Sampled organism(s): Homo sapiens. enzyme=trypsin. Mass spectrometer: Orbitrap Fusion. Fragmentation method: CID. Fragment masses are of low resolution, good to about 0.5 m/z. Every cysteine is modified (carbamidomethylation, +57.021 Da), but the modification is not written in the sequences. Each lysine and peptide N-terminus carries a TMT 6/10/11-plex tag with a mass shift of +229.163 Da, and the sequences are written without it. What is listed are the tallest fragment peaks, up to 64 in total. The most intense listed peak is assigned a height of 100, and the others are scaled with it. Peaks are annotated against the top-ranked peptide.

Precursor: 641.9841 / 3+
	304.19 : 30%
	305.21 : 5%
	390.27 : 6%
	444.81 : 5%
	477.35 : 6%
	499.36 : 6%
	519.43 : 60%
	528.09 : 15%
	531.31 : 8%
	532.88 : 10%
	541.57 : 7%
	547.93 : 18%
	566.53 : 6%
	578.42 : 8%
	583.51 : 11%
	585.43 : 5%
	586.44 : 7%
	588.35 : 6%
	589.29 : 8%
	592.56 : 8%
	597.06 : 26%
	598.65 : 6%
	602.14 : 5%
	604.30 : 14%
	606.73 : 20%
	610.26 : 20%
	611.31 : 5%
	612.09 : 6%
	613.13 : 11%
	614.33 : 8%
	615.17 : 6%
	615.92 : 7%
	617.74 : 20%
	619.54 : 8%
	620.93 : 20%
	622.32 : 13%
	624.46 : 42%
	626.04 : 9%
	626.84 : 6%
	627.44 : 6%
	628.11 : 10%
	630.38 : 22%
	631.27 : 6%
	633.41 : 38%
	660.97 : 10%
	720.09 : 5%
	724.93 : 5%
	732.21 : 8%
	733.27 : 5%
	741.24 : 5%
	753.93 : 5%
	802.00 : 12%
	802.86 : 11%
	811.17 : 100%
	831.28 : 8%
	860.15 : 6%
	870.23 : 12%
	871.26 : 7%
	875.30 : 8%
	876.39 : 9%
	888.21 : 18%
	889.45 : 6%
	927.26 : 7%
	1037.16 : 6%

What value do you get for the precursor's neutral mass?
1922.930 Da, which is the difference m/z − 1.00728 multiplied by 3.

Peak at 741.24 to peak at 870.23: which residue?
The gap is 128.99, which matches glutamate (E), residue mass 129.04.

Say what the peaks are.
b13++ (811.17), y2 (304.19), b9++ (597.06), b4-H2O (610.26), y9++ (528.09), y5 (604.30), b13-H2O++ (802.00), b6 (870.23), b8++ (532.88), b4 (628.11), b10++ (660.97), y10++ (592.56), b14++ (875.30), b3 (531.31), y6 (732.21), b6 M+1 (871.26), y8++ (499.36), b4-H2O M+1 (611.31), b5 (741.24), y6 M+1 (733.27)

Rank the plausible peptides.
ETAPLEGHQQQGDER
Estimated confidence: 99%

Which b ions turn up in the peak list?
b3, b4, b5, b6, b8, b9, b10, b13 and b14.

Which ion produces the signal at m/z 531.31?
Assignment for m/z 531.31: b3, i.e. the first 3 residues (ETA), charge 1+.